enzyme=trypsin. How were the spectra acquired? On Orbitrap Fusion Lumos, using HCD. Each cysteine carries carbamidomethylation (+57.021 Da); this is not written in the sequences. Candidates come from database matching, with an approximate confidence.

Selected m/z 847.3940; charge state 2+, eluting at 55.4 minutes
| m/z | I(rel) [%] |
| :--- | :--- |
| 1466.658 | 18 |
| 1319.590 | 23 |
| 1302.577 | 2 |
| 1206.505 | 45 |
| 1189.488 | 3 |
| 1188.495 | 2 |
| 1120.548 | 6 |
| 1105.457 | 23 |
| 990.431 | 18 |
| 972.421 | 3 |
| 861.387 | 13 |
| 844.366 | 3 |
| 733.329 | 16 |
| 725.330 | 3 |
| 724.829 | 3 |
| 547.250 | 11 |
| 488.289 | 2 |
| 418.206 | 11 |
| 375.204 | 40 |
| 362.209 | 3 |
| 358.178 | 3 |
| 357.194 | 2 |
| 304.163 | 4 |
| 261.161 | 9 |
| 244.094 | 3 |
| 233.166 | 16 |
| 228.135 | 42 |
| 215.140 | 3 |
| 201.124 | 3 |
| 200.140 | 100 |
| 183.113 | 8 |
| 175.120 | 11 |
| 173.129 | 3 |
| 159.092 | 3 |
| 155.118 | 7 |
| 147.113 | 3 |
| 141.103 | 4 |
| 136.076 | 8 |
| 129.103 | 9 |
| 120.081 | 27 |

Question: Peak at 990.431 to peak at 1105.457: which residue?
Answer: Spacing 115.026 -> aspartate (D), residue mass 115.027.

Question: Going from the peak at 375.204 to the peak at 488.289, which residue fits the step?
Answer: Gap 113.085: leucine or isoleucine (L/I), residue mass 113.084.

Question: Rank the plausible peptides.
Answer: NIFLTDEQWENER
Conf.: 0.99

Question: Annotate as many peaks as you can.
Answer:
- imm. F, 120.081
- imm. W, 159.092
- y1, 175.120
- a2, 200.140
- internal LT, 215.140
- b2, 228.135
- internal IF-CO, 233.166
- internal EN, 244.094
- internal IF, 261.161
- y2, 304.163
- b3-H2O, 357.194
- b3-NH3, 358.178
- internal FLT, 362.209
- b3, 375.204
- y3, 418.206
- b4, 488.289
- y4, 547.250
- y11-H2O 2+, 724.829
- y11-H2O 2+ M+1, 725.330
- y5, 733.329
- y6-NH3, 844.366
- y6, 861.387
- y7-H2O, 972.421
- y7, 990.431
- y8, 1105.457
- y9-H2O, 1188.495
- y9-NH3, 1189.488
- y9, 1206.505
- y10, 1319.590
- y11, 1466.658